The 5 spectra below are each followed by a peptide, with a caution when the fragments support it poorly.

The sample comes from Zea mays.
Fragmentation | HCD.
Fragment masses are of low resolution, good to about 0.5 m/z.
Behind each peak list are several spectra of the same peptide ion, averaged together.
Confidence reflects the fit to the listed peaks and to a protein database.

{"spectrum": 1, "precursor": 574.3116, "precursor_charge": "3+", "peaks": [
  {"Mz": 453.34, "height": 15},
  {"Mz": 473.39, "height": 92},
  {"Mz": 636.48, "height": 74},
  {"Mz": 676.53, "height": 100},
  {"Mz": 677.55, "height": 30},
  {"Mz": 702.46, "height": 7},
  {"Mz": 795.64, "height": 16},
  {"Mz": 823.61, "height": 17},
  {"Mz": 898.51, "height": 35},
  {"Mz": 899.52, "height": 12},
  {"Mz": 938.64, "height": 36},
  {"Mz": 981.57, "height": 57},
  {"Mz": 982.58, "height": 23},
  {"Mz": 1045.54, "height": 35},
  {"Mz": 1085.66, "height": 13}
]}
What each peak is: 473.39 y5, 636.48 y6, 898.51 y8, 1045.54 y9, 676.53 b6, 823.61 b7, 938.64 b8, 1085.66 b9, 795.64 a7, 677.55 b6 13C, 899.52 y8 13C
Rank 1: RIPIPVFDM(+15.99)YGIGAR, probability 90%
PTMs: oxidation on M9
Matched intensity: 82%
Bond coverage: 5 of 14
Stretches of unproven order: R1-V6, G11-R15

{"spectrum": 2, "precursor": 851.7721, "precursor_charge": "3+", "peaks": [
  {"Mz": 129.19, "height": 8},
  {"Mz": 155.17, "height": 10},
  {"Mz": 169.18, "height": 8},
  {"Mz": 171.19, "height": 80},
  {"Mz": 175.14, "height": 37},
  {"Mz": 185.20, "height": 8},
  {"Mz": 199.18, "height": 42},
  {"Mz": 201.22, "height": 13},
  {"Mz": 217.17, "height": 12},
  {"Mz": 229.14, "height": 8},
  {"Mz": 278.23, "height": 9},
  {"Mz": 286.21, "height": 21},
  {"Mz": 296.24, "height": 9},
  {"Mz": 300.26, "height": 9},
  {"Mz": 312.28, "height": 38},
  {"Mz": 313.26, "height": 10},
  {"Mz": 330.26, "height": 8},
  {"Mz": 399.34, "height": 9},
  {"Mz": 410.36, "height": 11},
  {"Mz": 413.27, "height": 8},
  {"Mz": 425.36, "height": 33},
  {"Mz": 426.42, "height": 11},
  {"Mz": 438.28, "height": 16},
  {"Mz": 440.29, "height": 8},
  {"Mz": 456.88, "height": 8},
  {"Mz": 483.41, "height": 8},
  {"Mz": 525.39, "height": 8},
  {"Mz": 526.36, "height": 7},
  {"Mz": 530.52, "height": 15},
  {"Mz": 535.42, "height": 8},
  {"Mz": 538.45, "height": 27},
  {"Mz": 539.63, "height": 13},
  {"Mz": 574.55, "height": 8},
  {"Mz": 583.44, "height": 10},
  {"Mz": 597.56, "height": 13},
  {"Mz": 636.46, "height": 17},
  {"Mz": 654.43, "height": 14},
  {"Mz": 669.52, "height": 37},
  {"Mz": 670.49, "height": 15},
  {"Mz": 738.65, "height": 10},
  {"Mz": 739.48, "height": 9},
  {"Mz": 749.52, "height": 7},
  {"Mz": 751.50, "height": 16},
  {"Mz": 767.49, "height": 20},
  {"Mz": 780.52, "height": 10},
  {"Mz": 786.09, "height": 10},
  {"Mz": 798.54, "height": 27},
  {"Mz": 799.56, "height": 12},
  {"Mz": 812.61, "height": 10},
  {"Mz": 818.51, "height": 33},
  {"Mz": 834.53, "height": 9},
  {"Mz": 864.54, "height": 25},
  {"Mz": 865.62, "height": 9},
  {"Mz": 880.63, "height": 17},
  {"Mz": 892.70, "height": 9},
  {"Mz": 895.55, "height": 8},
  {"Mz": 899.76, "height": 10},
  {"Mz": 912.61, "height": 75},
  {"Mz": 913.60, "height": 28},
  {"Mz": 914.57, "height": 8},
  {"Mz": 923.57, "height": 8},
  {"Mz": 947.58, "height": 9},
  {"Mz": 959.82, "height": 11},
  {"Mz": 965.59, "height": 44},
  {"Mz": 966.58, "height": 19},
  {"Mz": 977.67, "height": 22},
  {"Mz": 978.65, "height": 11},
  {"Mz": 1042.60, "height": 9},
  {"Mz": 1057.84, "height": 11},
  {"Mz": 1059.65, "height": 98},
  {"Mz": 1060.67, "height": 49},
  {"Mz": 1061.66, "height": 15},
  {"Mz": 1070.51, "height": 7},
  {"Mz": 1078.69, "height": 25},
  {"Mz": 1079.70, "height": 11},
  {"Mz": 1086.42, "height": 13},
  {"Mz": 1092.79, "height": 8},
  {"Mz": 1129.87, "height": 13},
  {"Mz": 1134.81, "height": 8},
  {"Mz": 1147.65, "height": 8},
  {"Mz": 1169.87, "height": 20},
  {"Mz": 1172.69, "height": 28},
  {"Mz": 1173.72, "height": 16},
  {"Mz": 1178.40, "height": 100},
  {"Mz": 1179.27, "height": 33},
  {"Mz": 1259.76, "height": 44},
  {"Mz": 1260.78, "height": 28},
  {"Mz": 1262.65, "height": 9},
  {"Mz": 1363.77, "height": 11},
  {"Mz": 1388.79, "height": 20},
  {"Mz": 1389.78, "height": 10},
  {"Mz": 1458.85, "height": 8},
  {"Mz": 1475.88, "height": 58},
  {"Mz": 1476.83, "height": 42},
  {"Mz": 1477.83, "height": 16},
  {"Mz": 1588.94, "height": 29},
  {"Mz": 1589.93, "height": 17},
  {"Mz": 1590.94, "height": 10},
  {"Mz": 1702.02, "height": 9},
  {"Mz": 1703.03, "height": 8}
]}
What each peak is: 175.14 y1, 312.28 y2, 425.36 y3, 538.45 y4, 669.52 y5, 798.54 y6, 912.61 y7, 456.88 y7^2, 1059.65 y8, 1172.69 y9, 1259.76 y10, 1388.79 y11, 1475.88 y12, 738.65 y12^2, 1588.94 y13, 1702.02 y14, 959.82 y16^2, 1057.84 y18^2, 1086.42 y19^2, 1129.87 y20^2, 1178.40 y21^2, 818.51 y22^3, 199.18 b2, 296.24 b3, 440.29 b5, 636.46 b7, 965.59 b10, 1078.69 b11, 583.44 b12^2, 780.52 y6-H2O, 895.55 y7-NH3, 1042.60 y8-NH3, 1458.85 y12-NH3, 278.23 b3-H2O, 834.53 b9-H2O, 947.58 b10-H2O, 1147.65 b12-H2O, 574.55 b12-H2O^2, 1363.77 b14-H2O, 171.19 a2, 530.52 y8^2 or y13^3, 786.09 y21^3 or y13-H2O^2, 426.42 y3 13C, 670.49 y5 13C, 799.56 y6 13C, 913.60 y7 13C, 966.58 b10 13C, 1060.67 y8 13C, 1079.70 b11 13C, 1173.72 y9 13C, 1260.78 y10 13C, 1389.78 y11 13C, 1476.83 y12 13C, 1589.93 y13 13C, 1703.03 y14 13C
Rank 1: TPPSGPVSEIISESLFNEMLLHR, probability 99%
PTMs: none
Matched intensity: 72%
Bond coverage: 20 of 22
Stretches of unproven order: P6-V7, S8-E9

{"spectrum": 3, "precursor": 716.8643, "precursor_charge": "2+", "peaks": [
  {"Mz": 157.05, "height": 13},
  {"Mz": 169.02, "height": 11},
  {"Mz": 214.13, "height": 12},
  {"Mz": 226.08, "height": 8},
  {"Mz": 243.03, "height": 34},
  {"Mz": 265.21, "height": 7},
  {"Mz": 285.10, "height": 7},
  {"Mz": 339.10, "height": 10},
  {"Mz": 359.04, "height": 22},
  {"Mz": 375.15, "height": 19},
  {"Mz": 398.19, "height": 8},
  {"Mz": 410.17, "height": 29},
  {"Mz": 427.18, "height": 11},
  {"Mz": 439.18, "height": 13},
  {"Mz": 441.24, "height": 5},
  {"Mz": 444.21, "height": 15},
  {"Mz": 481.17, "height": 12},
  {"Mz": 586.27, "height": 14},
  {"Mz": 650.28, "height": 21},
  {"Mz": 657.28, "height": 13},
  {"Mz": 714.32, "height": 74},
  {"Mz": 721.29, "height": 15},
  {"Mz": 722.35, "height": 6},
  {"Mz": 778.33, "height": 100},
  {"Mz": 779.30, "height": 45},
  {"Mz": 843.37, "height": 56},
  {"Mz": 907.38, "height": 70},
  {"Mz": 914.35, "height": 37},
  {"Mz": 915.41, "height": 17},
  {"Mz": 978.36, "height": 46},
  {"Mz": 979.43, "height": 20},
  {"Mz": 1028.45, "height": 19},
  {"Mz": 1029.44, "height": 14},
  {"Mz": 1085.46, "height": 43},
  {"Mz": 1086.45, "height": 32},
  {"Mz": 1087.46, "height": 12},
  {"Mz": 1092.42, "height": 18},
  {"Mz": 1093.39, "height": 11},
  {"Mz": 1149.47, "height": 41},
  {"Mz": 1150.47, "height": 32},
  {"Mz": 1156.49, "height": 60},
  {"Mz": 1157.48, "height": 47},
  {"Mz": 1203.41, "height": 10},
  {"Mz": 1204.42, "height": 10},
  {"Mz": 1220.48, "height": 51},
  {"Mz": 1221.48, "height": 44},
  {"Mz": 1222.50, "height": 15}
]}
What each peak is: 375.15 y3, 650.28 y5, 721.29 y6, 778.33 y7, 907.38 y8, 978.36 y9, 1092.42 y10, 1149.47 y11, 1220.48 y12, 157.05 y1-H2O, 1203.41 y12-NH3, 427.18 a5, 722.35 y6 13C, 779.30 y7 13C, 979.43 y9 13C, 1093.39 y10 13C, 1150.47 y11 13C, 1221.48 y12 13C
Rank 1: VLAGNAEGAM(+15.99)QSLR, probability 99%
PTMs: oxidation on M10
Matched intensity: 47%
Bond coverage: 9 of 13
Stretches of unproven order: V1-L2, M10-Q11, S12-R14

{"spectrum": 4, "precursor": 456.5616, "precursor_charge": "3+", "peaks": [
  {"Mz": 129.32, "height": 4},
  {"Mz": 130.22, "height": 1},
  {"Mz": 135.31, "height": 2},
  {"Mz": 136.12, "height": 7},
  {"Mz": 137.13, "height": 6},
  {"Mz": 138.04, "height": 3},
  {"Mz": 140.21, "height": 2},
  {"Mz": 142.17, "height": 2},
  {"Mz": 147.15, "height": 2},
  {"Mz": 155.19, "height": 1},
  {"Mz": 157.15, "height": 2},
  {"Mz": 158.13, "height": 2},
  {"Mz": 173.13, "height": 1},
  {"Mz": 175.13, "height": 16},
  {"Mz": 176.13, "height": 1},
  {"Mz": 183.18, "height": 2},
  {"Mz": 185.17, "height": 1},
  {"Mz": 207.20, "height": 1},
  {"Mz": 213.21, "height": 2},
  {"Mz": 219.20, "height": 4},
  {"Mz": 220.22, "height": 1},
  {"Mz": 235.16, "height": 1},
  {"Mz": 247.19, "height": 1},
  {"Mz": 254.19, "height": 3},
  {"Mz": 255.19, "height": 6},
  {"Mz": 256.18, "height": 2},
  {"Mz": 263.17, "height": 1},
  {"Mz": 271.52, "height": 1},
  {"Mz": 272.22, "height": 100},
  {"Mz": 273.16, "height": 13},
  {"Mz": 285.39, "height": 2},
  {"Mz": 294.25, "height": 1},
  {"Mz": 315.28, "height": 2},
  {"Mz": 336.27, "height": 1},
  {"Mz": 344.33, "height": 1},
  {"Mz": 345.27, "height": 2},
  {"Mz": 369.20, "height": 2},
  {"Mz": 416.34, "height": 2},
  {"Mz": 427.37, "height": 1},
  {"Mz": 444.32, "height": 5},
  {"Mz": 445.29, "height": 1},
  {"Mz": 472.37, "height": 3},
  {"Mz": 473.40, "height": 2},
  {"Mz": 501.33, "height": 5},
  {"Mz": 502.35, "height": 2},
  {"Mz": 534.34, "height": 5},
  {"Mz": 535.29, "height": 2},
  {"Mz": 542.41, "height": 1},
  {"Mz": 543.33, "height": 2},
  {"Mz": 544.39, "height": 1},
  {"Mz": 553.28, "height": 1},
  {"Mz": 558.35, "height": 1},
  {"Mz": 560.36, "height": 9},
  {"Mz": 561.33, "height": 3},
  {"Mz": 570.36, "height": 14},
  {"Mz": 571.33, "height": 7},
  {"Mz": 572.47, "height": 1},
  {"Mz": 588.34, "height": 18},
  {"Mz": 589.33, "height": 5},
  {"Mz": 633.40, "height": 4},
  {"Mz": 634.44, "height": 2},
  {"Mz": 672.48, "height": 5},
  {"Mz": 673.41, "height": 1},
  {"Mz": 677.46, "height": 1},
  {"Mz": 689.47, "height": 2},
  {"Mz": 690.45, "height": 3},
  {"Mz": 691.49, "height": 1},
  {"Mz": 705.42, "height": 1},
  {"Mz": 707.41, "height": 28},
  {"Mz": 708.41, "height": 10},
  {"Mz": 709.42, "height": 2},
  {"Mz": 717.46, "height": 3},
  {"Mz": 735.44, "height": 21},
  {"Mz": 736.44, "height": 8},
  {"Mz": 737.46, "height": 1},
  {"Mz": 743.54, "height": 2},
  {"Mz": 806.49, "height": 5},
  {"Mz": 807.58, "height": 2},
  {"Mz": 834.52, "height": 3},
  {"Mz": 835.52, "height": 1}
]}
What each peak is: 175.13 y1, 272.22 y2, 534.34 y4, 633.40 y5, 444.32 b4, 501.33 b5, 588.34 b6, 735.44 b7, 834.52 b8, 157.15 y1-H2O, 254.19 y2-H2O, 255.19 y2-NH3, 570.36 b6-H2O, 560.36 a6, 707.41 a7, 445.29 b4 13C, 502.35 b5 13C, 535.29 y4 13C, 589.33 b6 13C, 634.44 y5 13C, 736.44 b7 13C, 835.52 b8 13C
Rank 1: RTGEGSFVFDPR, probability 99%
PTMs: none
Matched intensity: 65%
Bond coverage: 7 of 11
Stretches of unproven order: R1-E4, F9-D10

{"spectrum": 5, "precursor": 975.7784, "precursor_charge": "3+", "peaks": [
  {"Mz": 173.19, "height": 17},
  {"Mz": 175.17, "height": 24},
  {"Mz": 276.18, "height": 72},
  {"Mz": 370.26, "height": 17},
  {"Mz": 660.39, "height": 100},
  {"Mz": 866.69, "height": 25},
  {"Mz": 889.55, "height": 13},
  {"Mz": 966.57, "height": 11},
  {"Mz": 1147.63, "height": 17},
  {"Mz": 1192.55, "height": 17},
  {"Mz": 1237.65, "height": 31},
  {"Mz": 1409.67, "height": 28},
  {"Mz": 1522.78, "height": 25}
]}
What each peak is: 175.17 y1, 276.18 y2, 660.39 y6, 1409.67 y13, 1522.78 y14
Rank 1: SGASLSIETC(+57.02)PHYLAFSSEEVPDGDTR, probability 60%